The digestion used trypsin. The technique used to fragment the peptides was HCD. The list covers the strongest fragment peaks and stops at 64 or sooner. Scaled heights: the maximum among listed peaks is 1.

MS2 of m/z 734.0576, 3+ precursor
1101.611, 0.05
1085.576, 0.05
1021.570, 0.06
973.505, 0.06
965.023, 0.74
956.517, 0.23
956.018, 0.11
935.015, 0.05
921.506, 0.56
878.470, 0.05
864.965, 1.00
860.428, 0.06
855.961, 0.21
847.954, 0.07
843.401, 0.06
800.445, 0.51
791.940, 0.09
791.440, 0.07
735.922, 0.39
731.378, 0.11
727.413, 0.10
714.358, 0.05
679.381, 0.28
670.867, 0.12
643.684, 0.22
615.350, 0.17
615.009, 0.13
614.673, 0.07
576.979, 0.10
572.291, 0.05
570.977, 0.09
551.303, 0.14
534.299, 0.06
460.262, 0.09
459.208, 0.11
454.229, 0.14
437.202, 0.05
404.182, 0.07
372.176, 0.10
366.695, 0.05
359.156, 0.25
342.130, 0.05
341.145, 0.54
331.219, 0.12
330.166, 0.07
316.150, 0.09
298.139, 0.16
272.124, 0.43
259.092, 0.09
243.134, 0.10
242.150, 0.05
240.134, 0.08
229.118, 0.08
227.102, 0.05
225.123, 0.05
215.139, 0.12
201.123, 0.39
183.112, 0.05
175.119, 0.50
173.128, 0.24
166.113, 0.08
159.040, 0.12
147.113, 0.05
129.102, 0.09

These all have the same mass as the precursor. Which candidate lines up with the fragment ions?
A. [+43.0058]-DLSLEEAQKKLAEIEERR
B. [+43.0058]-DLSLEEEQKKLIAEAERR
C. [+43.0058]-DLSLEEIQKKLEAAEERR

[+43.0058]-DLSLEEIQKKLEAAEERR, candidate C. The b and y ions that match come to 13 for A, 14 for B and 20 for C.

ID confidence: very high
Fragment annotation: 175.119 y1, 331.219 y2, 166.113 y2++, 460.262 y3, 731.378 y6, 860.428 y7, 973.505 y8, 551.303 y9++, 615.350 y10++, 679.381 y11++, 735.922 y12++, 800.445 y13++, 864.965 y14++, 921.506 y15++, 614.673 y15+++, 965.023 y16++, 643.684 y16+++, 1021.570 y17++, 159.040 b1, 272.124 b2, 359.156 b3, 843.401 b7, 714.358 y6-NH3, 727.413 y12-NH3++, 791.440 y13-H2O++, 855.961 y14-H2O++, 956.018 y16-H2O++, 956.517 y16-NH3++, 341.145 b3-H2O, 454.229 b4-H2O, 173.128 LS-CO internal, 183.112 LS-H2O internal, 201.123 LS internal, 215.139 LE-CO internal, 225.123 LE-H2O internal, 242.150 IQ internal, 243.134 LE internal, 259.092 EE internal, 330.166 SLE internal, 372.176 LEE internal, 459.208 SLEE internal, 615.009 y15+++ iso1, 791.940 y13-H2O++ iso1